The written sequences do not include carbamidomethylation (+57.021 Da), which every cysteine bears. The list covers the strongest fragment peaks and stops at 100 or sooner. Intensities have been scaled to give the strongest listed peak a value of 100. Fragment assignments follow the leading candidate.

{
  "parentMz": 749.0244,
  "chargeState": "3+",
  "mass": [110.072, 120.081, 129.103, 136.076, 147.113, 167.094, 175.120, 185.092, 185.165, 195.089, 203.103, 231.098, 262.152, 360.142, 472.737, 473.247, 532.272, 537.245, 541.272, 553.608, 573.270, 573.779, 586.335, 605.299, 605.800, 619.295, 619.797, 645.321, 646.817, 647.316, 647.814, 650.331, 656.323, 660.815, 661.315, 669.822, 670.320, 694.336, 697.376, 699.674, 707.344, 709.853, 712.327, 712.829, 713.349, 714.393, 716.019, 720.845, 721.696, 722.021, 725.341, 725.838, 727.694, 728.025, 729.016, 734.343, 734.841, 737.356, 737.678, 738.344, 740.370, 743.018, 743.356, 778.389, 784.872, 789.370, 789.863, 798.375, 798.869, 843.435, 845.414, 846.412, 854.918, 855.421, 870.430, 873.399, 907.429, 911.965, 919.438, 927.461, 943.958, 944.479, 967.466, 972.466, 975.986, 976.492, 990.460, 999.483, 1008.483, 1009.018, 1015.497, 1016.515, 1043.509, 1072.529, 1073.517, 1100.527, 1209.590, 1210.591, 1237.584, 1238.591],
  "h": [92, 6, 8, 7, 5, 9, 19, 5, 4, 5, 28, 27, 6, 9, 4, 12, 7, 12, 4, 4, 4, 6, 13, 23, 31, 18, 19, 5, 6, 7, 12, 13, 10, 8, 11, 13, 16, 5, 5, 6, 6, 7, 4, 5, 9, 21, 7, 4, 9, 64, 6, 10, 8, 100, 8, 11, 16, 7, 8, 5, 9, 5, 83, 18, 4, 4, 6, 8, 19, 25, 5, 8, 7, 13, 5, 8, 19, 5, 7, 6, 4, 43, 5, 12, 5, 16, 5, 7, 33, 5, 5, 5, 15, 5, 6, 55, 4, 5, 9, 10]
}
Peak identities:
175.120,y1
262.152,y2
537.245,y4
650.331,y5
778.389,y6
907.429,y7
1008.483,y8
573.270,y9++
231.098,b2
360.142,b3
873.399,b7
972.466,b8
1043.509,b9
1100.527,b10
1237.584,b11
619.295,b11++
669.822,b12++
734.343,b13++
798.375,b14++
854.918,b15++
473.247,y4-CH4SO
586.335,y5-CH4SO
714.393,y6-CH4SO
843.435,y7-CH4SO
944.479,y8-CH4SO
541.272,y9-CH4SO++
999.483,y17-NH3++
660.815,b12-H2O++
725.341,b13-H2O++
789.370,b14-H2O++
789.863,b14-NH3++
203.103,a2
1072.529,a10
1209.590,a11
727.694,prec-CH4SO+++
743.018,prec-H2O+++
743.356,prec-NH3+++
167.094,int. GH-CO
195.089,int. GH
110.072,H immonium
619.797,b11++ isotope
661.315,b12-H2O++ isotope
670.320,b12++ isotope
725.838,b13-H2O++ isotope
734.841,b13++ isotope
855.421,b15++ isotope
1210.591,a11 isotope
1238.591,b11 isotope
Best match: TEELN[+0.9840]REVAGHTEQLQM[+15.9949]SR
Estimated confidence: 0.90
Also possible: none close
Modifications: deamidation on N5 and oxidation on M17; Molecular formula: C90H149N29O36S; Precursor error: +3.2 ppm; Share of listed intensity explained: 60%

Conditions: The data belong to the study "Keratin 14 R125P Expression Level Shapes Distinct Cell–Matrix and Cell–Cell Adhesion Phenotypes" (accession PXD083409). In terms of species, the sample is from Homo sapiens. The protease here was trypsin. The instrument used was Q Exactive HF.